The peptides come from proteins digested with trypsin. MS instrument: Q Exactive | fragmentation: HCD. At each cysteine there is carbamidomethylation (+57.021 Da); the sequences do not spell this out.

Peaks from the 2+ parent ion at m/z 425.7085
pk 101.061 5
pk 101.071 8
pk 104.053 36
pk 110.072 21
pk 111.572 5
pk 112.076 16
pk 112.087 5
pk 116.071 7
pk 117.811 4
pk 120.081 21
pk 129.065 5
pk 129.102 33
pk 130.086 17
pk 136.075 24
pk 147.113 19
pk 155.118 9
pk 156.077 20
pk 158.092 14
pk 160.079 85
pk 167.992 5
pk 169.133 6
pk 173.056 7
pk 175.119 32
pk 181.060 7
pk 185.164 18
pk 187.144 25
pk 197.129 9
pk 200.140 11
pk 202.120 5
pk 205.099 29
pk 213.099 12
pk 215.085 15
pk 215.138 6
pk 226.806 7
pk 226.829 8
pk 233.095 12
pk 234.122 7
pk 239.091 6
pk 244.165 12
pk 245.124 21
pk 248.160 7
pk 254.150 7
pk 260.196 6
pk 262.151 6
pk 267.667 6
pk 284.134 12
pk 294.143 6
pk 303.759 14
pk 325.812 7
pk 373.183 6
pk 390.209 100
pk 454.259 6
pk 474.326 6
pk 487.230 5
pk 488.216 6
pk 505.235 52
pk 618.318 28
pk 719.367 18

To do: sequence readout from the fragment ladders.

Precursor at m/z 425.7085 and 2+, hence neutral mass 849.402 Da.

Beginning at water plus a proton (19.018), read the y ions from the C-terminus:
y1 175.119: +156.101 = R
y2 262.151: +87.032 = S
y? 390.209: +128.058 = possibly Q, or A + G (order not shown)
y? 505.235: +115.026 = D
y? 618.318: +113.083 = L/I
y? 719.367: +101.049 = T
Spacing between the final y ion and MH+: 131.04 = M

Putting the steps together: MTLD<128.058>SR. This is not a full sequence. I and L are not distinguished.

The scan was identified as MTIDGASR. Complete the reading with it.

The gap of 128.058 is GA, calculated 128.059.
Peptide mass: 849.401 Da (calculated).

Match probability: 99%
Identified fragments: y4+ at 390.209, y5+ at 505.235, imm(M) at 104.053, y1+ at 175.119, a2+ at 205.099, y6+ at 618.318, int TI-CO at 187.144, y2-NH3+ at 245.124, y7+ at 719.367, b2-H2O+ at 215.085, y1-NH3+ at 158.092, b2+ at 233.095, int TI-H2O at 197.129, int GA-CO at 101.071, int DG at 173.056, y2+ at 262.151, int TI at 215.138, y4-NH3+ at 373.183, imm(R-NH3) at 112.087, y5-H2O+ at 487.230, int GA at 129.065